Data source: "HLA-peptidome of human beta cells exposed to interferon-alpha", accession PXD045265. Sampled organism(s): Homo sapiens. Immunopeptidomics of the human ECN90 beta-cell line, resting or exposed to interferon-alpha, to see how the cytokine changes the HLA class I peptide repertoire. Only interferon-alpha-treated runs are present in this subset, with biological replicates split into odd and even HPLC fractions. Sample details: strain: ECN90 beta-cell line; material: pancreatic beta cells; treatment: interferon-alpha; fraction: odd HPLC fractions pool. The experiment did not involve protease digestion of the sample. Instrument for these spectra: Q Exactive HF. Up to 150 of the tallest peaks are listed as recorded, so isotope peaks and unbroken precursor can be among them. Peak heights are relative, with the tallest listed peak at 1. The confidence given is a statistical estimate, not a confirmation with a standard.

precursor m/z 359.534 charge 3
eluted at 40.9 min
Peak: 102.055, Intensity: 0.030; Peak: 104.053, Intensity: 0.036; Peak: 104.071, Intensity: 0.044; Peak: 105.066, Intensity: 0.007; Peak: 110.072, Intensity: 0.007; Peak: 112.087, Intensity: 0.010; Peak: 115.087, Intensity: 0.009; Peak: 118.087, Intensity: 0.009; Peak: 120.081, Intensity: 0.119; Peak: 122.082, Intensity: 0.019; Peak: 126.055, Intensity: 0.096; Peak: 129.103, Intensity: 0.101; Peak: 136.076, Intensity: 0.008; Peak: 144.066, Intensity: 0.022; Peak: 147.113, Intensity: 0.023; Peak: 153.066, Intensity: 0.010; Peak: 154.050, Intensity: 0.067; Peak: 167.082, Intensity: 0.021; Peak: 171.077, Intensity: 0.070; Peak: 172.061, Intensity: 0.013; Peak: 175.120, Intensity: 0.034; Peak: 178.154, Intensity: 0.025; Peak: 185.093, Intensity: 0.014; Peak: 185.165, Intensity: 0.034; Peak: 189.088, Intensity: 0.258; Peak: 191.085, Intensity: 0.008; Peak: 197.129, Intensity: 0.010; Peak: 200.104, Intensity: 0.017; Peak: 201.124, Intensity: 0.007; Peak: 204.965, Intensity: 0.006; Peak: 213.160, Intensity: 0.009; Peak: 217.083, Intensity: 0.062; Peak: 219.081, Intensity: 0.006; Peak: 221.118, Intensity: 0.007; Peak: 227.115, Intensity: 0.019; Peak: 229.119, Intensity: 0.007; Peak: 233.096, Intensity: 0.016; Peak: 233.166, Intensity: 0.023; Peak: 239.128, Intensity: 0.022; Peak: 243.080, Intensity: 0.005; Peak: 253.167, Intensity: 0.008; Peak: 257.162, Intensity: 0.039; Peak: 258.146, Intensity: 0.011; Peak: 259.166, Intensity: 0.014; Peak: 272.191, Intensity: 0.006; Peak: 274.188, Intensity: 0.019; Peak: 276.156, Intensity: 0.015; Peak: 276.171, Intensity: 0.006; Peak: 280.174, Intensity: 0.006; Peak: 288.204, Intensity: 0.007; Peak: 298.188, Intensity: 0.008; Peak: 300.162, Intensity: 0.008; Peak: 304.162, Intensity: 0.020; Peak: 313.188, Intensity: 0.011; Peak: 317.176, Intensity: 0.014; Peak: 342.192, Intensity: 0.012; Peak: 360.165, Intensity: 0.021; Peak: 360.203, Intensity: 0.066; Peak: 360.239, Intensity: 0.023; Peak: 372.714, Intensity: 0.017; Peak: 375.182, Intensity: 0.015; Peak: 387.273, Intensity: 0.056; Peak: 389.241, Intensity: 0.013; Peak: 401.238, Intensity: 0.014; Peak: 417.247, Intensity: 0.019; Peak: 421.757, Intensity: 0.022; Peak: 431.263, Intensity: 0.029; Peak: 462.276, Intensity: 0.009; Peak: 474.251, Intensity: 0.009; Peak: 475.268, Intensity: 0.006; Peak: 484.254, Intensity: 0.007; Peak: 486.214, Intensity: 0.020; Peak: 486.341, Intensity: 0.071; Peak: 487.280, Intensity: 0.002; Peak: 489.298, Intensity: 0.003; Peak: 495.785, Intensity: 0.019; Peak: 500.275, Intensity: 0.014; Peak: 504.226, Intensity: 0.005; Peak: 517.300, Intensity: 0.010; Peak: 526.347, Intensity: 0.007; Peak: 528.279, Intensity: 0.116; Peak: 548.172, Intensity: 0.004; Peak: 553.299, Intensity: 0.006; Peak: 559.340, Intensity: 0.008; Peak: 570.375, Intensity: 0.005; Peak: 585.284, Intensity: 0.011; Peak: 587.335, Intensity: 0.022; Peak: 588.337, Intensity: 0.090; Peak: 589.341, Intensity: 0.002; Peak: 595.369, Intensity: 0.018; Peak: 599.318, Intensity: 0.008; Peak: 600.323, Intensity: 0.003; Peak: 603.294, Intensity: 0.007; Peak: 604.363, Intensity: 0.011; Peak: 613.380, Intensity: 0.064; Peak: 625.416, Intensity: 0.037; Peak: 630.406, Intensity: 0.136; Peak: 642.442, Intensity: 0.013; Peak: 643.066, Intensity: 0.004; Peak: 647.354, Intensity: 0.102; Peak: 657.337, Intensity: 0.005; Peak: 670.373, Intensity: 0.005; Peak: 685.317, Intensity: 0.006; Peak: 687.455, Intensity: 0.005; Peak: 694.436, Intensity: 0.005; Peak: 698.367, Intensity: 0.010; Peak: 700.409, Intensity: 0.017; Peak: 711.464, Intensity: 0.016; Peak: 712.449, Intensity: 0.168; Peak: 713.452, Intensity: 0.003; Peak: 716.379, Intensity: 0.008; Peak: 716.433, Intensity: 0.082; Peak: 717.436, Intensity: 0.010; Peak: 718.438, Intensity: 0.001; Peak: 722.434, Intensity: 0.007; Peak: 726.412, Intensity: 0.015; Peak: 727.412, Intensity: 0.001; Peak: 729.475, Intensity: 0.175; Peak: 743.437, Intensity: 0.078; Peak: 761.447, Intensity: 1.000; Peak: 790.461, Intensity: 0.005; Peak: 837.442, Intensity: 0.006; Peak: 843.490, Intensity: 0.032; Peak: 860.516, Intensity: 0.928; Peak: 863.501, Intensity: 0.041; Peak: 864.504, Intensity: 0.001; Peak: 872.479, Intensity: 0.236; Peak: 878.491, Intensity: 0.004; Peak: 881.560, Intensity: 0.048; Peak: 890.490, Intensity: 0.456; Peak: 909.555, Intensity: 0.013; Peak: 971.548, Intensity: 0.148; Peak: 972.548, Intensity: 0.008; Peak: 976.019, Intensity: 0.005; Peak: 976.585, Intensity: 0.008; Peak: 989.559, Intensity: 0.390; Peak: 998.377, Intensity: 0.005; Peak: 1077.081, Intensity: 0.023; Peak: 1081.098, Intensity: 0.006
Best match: SEMSRVIRV - 0.99
Chemical formula: C44H81N15O14S
Monoisotopic mass: 1075.5808 Da
Matched intensity: 39%
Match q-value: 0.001
Source protein: Kinesin-like protein KIF20B (KIF20B, Q96Q89)
Taxon: Homo sapiens
Order not shown by the fragments: none
Annotation: immonium E at 102.06, immonium M at 104.05, immonium R-17 at 112.09, y1 at 118.09, VI-28 internal at 185.17, a2 at 189.09, MS-28 internal at 191.09, VI internal at 213.16, b2 at 217.08, MS internal at 219.08, y2-17 at 257.16, y2 at 274.19, MSR internal at 375.18, y3 at 387.27, y7-18(2+) at 421.76, MSRV internal at 474.25, y4 at 486.34, EMSR internal at 504.23, y5-17 at 625.42, y5 at 642.44, y6-18 at 711.46, y6-17 at 712.45, y6-17 iso1 at 713.45, y6 at 729.48, y7-17 at 843.49, y7 at 860.52, y8-18 at 971.55, y8-18 iso1 at 972.55, y8 at 989.56